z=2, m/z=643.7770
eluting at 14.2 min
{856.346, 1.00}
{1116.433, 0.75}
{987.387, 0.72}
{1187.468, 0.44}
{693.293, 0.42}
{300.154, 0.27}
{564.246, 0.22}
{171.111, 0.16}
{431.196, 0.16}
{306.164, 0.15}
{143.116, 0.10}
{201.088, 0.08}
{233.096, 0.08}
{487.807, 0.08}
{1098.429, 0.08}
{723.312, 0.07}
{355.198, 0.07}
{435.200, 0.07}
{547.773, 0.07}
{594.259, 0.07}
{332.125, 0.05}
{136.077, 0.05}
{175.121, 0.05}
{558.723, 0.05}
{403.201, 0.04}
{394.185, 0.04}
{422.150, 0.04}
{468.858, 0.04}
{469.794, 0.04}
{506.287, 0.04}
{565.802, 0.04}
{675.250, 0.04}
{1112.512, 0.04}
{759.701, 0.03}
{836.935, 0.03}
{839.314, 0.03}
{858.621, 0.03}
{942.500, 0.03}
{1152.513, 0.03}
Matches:
1) VAEMYEEEMR	fairly high, 90%
Molecular formula: C53H83N13O20S2
Precursor error: +5.9 ppm
Matched intensity: 87%
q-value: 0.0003
Precursor neutral mass: 1285.539 Da
Residues the ladder does not order: none
Annotated peaks: Imm-Y at 136.077 | a2 at 143.116 | b2 at 171.111 | y1 at 175.121 | internal-AE at 201.088 | b3 at 300.154 | y2 at 306.164 | internal-AEM at 332.125 | a4 at 403.201 | b4 at 431.196 | y3 at 435.200 | y8++ at 558.723 | y4 at 564.246 | b5 at 594.259 | y5 at 693.293 | b6 at 723.312 | y6-NH3 at 839.314 | y6 at 856.346 | y7 at 987.387 | y8-H2O at 1098.429 | y8 at 1116.433 | y9 at 1187.468

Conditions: Sample origin: Dicentrarchus labrax. Recorded for this sample: run type: pooled QC. Enzyme: trypsin. Instrument for these spectra: TripleTOF 5600.